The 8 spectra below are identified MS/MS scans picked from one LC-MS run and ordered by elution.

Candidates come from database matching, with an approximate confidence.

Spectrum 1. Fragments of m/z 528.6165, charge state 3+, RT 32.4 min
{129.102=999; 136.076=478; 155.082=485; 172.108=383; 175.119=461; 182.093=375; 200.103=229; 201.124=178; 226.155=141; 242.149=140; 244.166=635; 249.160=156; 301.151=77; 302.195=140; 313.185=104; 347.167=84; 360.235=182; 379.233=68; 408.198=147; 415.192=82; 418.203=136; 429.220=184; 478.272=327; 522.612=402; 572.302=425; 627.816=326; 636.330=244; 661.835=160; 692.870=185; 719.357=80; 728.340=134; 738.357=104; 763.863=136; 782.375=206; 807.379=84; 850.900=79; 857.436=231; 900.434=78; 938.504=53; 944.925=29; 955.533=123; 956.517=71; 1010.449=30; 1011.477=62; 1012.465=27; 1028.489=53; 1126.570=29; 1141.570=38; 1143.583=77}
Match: QALQGMPVRNTGSPK
Confidence: 90%
Interpreted peaks:
ion	m/z
y1-H2O+	129.102
a2+	172.108
b2-H2O+	182.093
b2+	200.103
y2-H2O+	226.155
int LQ	242.149
y2+	244.166
b3+	313.185
int RNTG	429.220
y9++	478.272
prec-H2O+++	522.612
y11++	572.302
y12-NH3++	627.816
y12++	636.330
b13-H2O++	661.835
y13++	692.870
b14++	719.357
y9-NH3+	938.504
y9+	955.533
y11-NH3+	1126.570
y11+	1143.583

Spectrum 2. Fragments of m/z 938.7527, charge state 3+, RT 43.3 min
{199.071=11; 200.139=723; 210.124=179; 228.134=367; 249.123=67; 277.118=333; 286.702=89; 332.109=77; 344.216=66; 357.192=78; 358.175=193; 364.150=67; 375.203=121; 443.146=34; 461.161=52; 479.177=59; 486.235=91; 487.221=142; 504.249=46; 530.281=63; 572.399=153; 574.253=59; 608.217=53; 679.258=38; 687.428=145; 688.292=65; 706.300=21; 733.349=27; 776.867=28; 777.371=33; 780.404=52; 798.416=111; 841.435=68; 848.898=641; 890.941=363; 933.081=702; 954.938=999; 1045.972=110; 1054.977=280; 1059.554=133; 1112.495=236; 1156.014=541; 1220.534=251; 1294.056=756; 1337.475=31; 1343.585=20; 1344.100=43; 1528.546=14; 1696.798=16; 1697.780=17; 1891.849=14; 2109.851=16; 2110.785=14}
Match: QVFESDEAPDGSSYQDEQDDLKRR
Confidence: 99%
Interpreted peaks:
ion	m/z
a2+	200.139
b2-H2O+	210.124
b2+	228.134
int FE-CO	249.123
int FE	277.118
y4++	286.702
int ESD	332.109
y5++	344.216
b3-H2O+	357.192
b3-NH3+	358.175
int FES	364.150
b3+	375.203
int FESD	479.177
b4-H2O+	486.235
b4-NH3+	487.221
b4+	504.249
y8++	530.281
y4+	572.399
b5-NH3+	574.253
y5+	687.428
b6-H2O+	688.292
b6+	706.300
y11++	733.349
y12++	776.867
y12++ isotope	777.371
y14++	848.898
prec-NH3+++	933.081
y16++	954.938
y18-H2O++	1045.972
y18++	1054.977
y8+	1059.554
y19++	1112.495
y20++	1156.014
y21++	1220.534
y22++	1294.056
y23++	1343.585
y14+	1696.798
y16-NH3+	1891.849
b19-H2O+	2109.851
b19-NH3+	2110.785

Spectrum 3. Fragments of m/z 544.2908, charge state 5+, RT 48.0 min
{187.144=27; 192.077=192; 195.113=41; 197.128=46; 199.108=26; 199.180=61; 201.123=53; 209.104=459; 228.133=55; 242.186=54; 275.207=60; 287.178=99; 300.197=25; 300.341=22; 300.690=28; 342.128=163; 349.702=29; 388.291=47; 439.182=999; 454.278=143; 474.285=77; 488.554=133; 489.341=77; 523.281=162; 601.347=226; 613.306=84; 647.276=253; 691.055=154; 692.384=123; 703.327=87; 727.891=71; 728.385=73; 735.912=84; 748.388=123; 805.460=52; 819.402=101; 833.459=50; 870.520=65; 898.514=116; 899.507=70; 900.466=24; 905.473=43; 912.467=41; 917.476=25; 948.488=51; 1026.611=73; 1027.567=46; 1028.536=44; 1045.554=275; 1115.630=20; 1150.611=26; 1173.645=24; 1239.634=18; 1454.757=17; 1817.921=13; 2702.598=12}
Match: AHPPEDPRLSFPSIKPDTDQTLKK
Confidence: 90%
Interpreted peaks:
ion	m/z
b2+	209.104
y2+	275.207
y5-H2O++	300.197
y5-NH3++	300.690
int PED	342.128
y3+	388.291
int PPED	439.182
int PRLS	454.278
y4+	489.341
y9++	523.281
int PRLSF	601.347
b6+	647.276
y18+++	691.055
y13++	735.912
y7+	833.459
y8+	948.488
y18-NH3++	1027.567
y9-NH3+	1028.536
y9+	1045.554
y10+	1173.645

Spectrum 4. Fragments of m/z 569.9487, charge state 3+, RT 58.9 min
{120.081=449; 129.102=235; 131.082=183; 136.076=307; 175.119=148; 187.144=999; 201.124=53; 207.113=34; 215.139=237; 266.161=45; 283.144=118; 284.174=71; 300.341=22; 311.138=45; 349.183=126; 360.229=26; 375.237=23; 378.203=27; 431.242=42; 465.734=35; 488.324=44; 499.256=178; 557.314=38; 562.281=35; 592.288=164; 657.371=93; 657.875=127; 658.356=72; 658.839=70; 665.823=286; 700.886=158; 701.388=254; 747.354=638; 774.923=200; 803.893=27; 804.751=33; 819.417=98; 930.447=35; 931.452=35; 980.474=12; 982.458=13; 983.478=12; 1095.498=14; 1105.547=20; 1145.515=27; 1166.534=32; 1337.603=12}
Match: TLYFADTYLRDSSR
Confidence: 99%
Interpreted peaks:
ion	m/z
imm(F)	120.081
imm(Y)	136.076
y1+	175.119
a2+	187.144
b2+	215.139
int YF-CO	283.144
int YF	311.138
y3+	349.183
b3+	378.203
y8++	499.256
y10++	592.288
y11++	665.823
y12++	747.354
y13++	803.893
y8-NH3+	980.474
y9-NH3+	1095.498
y10-NH3+	1166.534

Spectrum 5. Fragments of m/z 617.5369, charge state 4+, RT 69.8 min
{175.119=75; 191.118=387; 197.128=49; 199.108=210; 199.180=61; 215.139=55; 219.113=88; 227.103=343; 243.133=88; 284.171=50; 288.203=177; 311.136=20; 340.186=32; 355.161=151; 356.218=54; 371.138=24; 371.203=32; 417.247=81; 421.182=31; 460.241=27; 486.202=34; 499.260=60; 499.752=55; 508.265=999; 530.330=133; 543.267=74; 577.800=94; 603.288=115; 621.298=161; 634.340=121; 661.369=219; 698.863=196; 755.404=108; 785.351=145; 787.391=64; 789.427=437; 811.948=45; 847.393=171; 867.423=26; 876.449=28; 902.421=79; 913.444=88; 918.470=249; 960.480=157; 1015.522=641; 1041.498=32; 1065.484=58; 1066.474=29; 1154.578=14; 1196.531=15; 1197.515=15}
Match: QLKEQQEMQQMYDMIMQHK
Confidence: 90%
Interpreted peaks:
ion	m/z
y2+	284.171
y4+	543.267
b6+	755.404
y6+	787.391
b7-NH3+	867.423
y7+	902.421
y8+	1065.484
y9+	1196.531
Likely also present: AFPEQMLELR (2+), giving y1+ 175.119, b2+ 219.113, y2+ 288.203, y3+ 417.247, y4+ 530.330, y5+ 661.369, y6+ 789.427, y7+ 918.470, y8+ 1015.522

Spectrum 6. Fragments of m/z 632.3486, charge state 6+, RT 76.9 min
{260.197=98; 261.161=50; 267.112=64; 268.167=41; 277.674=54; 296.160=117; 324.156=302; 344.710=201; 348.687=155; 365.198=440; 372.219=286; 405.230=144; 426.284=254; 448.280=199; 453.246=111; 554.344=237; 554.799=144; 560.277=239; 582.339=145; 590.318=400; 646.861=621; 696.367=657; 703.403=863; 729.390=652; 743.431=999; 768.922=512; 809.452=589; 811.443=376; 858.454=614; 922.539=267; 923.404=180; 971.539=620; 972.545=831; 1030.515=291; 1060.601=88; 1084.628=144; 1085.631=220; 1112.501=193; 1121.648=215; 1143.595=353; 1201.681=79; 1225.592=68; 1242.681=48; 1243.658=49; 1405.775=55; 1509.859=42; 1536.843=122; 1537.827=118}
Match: FSEIPQRLHALLMPPEPIIINHVISVDPNDQKK
Confidence: 90%
Interpreted peaks:
ion	m/z
int PPE	324.156
y6++	365.198
b9++	554.799
b10++	590.318
b11++	646.861
b12++	703.403
y6+	729.390
b13++	768.922
b7+	858.454
b8+	971.539
y9+	1030.515
y10+	1143.595
y11+	1242.681
b13+	1536.843
Likely also present: DIKPQNLLLDPDTAVLK (3+), giving y2+ 260.197, b6+ 696.367, y7+ 743.431, b7+ 809.452, b8+ 922.539, y10+ 1084.628

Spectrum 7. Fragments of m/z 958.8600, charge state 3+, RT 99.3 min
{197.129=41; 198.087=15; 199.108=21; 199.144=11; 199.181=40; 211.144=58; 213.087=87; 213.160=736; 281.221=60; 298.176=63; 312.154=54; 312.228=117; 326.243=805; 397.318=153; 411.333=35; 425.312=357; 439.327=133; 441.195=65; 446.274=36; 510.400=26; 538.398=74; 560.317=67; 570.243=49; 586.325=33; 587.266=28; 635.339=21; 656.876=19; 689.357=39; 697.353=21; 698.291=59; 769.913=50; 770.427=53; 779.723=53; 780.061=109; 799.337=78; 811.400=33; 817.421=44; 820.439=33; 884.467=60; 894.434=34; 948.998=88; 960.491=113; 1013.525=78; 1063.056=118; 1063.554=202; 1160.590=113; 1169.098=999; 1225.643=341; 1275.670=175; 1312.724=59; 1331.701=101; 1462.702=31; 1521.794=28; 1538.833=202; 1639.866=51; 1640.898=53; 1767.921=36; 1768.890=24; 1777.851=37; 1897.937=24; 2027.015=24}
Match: LVLVLPDVEEQTPESPGRILENWLK
Confidence: 99%
Interpreted peaks:
ion	m/z
int TP	199.108
int LP	211.144
int PD	213.087
b2+	213.160
int PDV	312.154
int VLV	312.228
b3+	326.243
a4+	397.318
b4+	425.312
int PDVE	441.195
y3+	446.274
a5+	510.400
b5+	538.398
y4+	560.317
int PDVEE	570.243
y11++	656.876
y5+	689.357
y13++	769.913
y14++	820.439
y15++	884.467
y16++	948.998
y17++	1013.525
y18++	1063.056
y18++ isotope	1063.554
y20-NH3++	1160.590
y20++	1169.098
y21++	1225.643
y11+	1312.724
y23++	1331.701
y13-NH3+	1521.794
y13+	1538.833
y14+	1639.866
y15+	1767.921

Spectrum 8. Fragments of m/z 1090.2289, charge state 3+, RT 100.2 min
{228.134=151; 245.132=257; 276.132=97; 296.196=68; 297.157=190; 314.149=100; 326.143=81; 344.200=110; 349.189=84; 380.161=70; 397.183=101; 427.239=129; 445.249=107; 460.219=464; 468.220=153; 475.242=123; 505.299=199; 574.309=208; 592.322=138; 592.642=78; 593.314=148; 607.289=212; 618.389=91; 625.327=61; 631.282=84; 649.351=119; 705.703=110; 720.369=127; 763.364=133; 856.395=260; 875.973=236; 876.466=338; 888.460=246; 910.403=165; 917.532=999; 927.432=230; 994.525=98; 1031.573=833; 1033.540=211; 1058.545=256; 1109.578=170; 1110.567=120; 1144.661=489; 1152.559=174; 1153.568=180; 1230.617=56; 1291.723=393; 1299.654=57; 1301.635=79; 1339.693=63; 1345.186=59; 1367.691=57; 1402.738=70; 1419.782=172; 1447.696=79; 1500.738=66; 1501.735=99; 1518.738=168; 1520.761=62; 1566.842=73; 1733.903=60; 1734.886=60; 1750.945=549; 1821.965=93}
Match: MLVTFPAQYPNNAAPSFQFINPTTITSAVK
Confidence: 99%
Interpreted peaks:
ion	m/z
int IN	228.134
b2+	245.132
int FQ	276.132
int PAQ	297.157
b3+	344.200
int PNNA	397.183
b4-H2O+	427.239
b4+	445.249
int PAQY	460.219
int PNNAA	468.220
y5+	505.299
b5-H2O+	574.309
b5+	592.322
int PSFQF	607.289
y6+	618.389
int PSFQFI	720.369
y16++	875.973
b8+	888.460
y9+	917.532
y10+	1031.573
y21++	1109.578
y11+	1144.661
y12+	1291.723
y13-NH3+	1402.738
y13+	1419.782
b13+	1447.696
b14-H2O+	1500.738
b14-NH3+	1501.735
b14+	1518.738
y14+	1566.842
y16-NH3+	1733.903
y16+	1750.945
y17+	1821.965

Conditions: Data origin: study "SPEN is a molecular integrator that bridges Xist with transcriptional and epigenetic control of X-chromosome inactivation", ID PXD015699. Species: Mus musculus. Experimental condition: material: nuclear extract; extract: GFP-trap immunoprecipitate. Cleaved with trypsin. Which instrument and fragmentation? Q Exactive HF-X and HCD.